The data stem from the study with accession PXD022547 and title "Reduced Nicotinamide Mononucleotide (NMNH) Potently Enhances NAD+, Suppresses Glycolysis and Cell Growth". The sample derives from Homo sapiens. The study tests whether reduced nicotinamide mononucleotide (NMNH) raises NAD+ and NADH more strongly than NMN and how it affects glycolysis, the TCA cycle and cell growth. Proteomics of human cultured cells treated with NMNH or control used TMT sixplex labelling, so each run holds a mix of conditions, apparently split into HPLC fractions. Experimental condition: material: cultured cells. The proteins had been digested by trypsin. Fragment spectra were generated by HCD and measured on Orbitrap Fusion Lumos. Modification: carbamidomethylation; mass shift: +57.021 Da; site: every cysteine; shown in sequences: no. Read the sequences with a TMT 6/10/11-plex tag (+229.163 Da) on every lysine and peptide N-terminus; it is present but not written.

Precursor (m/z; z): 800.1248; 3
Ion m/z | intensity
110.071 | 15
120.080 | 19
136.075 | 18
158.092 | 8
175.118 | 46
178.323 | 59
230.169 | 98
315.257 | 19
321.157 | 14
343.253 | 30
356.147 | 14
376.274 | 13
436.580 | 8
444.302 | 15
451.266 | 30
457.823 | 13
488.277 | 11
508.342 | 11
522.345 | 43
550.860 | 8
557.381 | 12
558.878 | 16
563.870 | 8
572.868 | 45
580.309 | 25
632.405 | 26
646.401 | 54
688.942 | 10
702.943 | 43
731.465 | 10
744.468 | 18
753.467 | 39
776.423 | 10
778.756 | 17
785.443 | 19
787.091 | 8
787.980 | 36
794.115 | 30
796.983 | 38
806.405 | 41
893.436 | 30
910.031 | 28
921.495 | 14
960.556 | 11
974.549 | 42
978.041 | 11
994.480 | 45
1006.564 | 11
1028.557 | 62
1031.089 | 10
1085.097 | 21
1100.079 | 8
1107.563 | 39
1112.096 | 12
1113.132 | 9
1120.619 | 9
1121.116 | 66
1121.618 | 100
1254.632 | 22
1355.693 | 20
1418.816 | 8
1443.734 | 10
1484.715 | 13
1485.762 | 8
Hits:
1. ITLKETFLTSPEELYR [99%]
Protein match: Activator of 90 kDa heat shock protein ATPase homolog 1 (AHSA1, O95433); Residues: 209-224; Organism: Homo sapiens; Observed mass: 2397.353 Da; Residues whose order the peaks leave open: P11-E12
Interpreted peaks:
  230.169 tag ion
  1028.557 y15++
  646.401 b7++
  175.118 y1+
  572.868 b6++
  994.480 y8+
  522.345 b5++
  702.943 b8++
  974.549 b13++
  806.405 y6+
  753.467 b9++
  1107.563 y9+
  796.983 b10++
  787.980 b10-H2O++
  343.253 b1+
  893.436 y7+
  451.266 y3+
  794.115 precursor-H2O+++
  910.031 b12++
  580.309 y4+
  1254.632 y10+
  1355.693 y11+
  120.080 F immonium
  315.257 a1+
  744.468 b9-H2O++
  136.075 Y immonium
  444.302 b2+
  921.495 y13++
  321.157 y2-NH3+
  356.147 PEE internal
  1484.715 y12+
  457.823 b4++
  557.381 b3+
  978.041 y14++
  1031.089 b14++
  158.092 y1-NH3+
  563.870 b6-H2O++